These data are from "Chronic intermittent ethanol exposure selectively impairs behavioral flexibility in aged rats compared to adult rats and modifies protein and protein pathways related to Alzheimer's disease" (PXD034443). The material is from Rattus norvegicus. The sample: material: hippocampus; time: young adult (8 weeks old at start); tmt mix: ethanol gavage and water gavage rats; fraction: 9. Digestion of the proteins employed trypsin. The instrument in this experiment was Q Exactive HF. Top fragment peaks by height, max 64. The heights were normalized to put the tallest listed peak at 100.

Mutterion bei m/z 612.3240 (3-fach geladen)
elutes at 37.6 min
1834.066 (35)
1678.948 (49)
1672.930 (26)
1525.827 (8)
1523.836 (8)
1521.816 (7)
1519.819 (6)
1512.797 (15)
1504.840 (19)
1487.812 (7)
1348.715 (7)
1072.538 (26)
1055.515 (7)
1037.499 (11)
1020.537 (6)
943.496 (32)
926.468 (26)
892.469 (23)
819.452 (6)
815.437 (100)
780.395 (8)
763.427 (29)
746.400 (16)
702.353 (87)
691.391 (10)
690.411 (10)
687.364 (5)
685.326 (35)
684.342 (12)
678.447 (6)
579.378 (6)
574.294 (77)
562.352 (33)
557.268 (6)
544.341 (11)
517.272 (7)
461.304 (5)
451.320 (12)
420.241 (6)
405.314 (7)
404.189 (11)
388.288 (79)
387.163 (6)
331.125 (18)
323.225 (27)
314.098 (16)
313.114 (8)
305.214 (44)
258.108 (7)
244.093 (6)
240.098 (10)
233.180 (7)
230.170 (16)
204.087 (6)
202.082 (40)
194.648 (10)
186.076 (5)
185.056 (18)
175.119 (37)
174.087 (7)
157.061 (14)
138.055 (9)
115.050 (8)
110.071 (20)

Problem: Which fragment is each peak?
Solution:
ion	m/z
y1	175.119
y3	404.189
y4	517.272
y5	574.294
y6	702.353
y7	815.437
y8	943.496
y9	1072.538
y10	1504.840
b2	202.082
b3	331.125
b4	763.427
b5	892.469
b6	1020.537
y3-NH3	387.163
y5-NH3	557.268
y6-H2O	684.342
y6-NH3	685.326
y8-NH3	926.468
y9-NH3	1055.515
y10-NH3	1487.812
b2-NH3	185.056
b3-H2O	313.114
b3-NH3	314.098
b4-NH3	746.400
a2	174.087
int(EQ-H2O)	240.098
int(NE)	244.093
int(EQ)	258.108
int(EK[TMTpro]-H2O)	544.341
int(EK[TMTpro])	562.352
int(K[TMTpro]EQ)	690.411
int(EK[TMTpro]E)	691.391
int(EK[TMTpro]EQ)	819.452
tag ion	305.214

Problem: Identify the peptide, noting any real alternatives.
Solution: SNEK[TMTpro]EQLQGLNDR (confidence 0.99)